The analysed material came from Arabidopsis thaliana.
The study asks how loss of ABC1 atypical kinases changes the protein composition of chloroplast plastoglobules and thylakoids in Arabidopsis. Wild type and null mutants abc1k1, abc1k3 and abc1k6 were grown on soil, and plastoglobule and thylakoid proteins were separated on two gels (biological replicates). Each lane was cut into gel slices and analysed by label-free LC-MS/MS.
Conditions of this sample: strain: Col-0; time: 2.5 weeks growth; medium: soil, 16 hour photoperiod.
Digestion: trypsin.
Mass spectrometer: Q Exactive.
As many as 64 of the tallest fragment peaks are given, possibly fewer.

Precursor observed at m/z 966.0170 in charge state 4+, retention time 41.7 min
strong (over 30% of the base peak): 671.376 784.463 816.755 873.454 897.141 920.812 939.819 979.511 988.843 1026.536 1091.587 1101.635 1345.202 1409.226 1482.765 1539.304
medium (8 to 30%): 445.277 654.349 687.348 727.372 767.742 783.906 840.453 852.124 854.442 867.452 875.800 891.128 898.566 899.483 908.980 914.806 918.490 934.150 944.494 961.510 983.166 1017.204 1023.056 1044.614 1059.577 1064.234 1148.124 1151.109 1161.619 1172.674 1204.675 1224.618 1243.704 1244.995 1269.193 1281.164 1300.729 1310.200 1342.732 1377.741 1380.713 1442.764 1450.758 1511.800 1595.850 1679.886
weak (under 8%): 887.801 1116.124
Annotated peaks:
  445.277 y4
  671.376 y6
  784.463 y7
  1044.614 y9
  1101.635 y10
  1172.674 y11
  1243.704 y12
  1300.729 y13
  1023.056 y19^2+
  1091.587 y20^2+
  1148.124 y21^2+
  1204.675 y22^2+
  1269.193 y23^2+
  1342.732 y24^2+
  1244.995 y33^3+
  687.348 b6
  727.372 b12^2+
  783.906 b13^2+
  1679.886 b14
  840.453 b14^2+
  908.980 b15^2+
  944.494 b16^2+
  1151.109 b19^2+
  767.742 b19^3+
  1224.618 b20^2+
  816.755 b20^3+
  1281.164 b21^2+
  854.442 b21^3+
  873.454 b22^3+
  1345.202 b23^2+
  897.141 b23^3+
  1380.713 b24^2+
  920.812 b24^3+
  1409.226 b25^2+
  939.819 b25^3+
  1482.765 b26^2+
  988.843 b26^3+
  1539.304 b27^2+
  1026.536 b27^3+
  1595.850 b28^2+
  1064.234 b28^3+
  654.349 y6-NH3
  961.510 precursor-H2O^4+
Best match: KPENFAKYQAFELIHARWAM[+15.9949]LGAAGFIIPEALNK
P(correct): 99%
Elemental formula: C181H274N46O46S
Bond coverage: 20 of 33
Measured neutral mass: 3860.039 Da
Residues the ladder does not order: P2-A6, K7-A10, R17-A19, P29-E30, A31-K34